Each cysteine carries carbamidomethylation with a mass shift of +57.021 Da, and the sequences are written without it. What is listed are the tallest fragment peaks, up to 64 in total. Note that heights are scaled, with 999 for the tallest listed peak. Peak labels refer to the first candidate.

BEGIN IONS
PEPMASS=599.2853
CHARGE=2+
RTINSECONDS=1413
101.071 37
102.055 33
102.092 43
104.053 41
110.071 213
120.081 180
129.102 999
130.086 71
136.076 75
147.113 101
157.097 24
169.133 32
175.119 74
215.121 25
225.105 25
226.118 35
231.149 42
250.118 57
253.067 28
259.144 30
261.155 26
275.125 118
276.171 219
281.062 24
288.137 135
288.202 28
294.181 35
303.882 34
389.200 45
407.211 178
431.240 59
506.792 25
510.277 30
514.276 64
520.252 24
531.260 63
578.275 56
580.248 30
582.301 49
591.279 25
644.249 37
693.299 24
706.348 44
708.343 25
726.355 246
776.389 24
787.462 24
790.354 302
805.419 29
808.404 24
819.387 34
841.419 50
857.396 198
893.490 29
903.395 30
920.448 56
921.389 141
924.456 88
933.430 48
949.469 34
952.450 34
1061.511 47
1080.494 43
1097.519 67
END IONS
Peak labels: imm Q 101.071 | y1-H2O 129.102 | y1-NH3 130.086 | imm Y 136.076 | y1 147.113 | a2 250.118 | b6 706.348 | y7 805.419 | y8 920.448
Top candidate: NYDVTIQGCK (more likely than not, 75%)
Precursor neutral mass: 1196.556 Da

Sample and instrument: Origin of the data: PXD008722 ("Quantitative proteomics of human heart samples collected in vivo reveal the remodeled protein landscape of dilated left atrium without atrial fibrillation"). The sample was obtained from Homo sapiens. Deep label-free proteomics of cardiac biopsies taken during mitral valve surgery from patients with mitral valve regurgitation and dilated left atrium but no atrial fibrillation, comparing right atrium, left atrium and left ventricle. These runs cover only right atrial biopsies from three individuals, each pre-fractionated into 12 high-pH fractions. Experimental condition: material: right atrium biopsy; clinical group: mitral valve regurgitation; fraction: 10. The protease here was trypsin. Measured on Q Exactive (HCD).